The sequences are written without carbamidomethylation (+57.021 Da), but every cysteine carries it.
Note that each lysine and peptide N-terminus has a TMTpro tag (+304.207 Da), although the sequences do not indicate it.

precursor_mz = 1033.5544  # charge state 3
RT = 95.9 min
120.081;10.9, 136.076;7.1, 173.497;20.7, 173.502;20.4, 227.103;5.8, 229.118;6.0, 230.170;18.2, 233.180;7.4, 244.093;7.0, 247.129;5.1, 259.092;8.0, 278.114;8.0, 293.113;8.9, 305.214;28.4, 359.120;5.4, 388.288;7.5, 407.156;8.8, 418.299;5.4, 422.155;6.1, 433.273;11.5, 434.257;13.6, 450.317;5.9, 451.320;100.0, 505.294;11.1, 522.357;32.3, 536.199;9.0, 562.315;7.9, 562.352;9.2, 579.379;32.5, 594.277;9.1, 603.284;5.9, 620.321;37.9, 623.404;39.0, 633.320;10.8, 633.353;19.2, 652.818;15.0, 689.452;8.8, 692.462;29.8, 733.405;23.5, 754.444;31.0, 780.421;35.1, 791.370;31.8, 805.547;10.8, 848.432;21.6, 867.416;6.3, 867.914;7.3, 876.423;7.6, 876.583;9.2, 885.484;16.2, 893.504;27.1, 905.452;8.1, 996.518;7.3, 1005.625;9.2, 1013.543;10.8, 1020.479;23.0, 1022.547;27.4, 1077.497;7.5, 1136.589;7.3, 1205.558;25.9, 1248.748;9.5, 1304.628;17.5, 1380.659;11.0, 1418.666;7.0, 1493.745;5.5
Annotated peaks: imm(F) = 120.081, intact tag = 305.214, int(NED) = 359.120, b1+ = 433.273, y1+ = 451.320, b2+ = 562.315, y2-NH3+ = 562.352, y2+ = 579.379, b3+ = 633.353, y3+ = 692.462, b4+ = 780.421, y4+ = 805.547, y5+ = 876.583, b5+ = 893.504, y6+ = 1005.625, b6+ = 1022.547, b7+ = 1136.589, y9+ = 1248.748, b9+ = 1380.659, b10+ = 1493.745
Best match: QEAFLENEDLGNSVGSVEALLQK
Confidence: high
Chemical formula: C123[13C]14H222N30[15N]4O46
Monoisotopic mass: 3097.6429 Da
Precursor mass error: -0.5 ppm
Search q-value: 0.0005
Protein match: Spectrin alpha chain, erythrocytic 1 (Spta1, D4A678)
Protein positions: 493-515
Species: Rattus norvegicus
Neutral mass: 3097.641 Da

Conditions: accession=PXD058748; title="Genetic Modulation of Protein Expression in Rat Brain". The sample originates from Rattus norvegicus. The sample: material: whole brain. The sample was digested using trypsin. Instrument used: Orbitrap Fusion. Fragmentation used: HCD.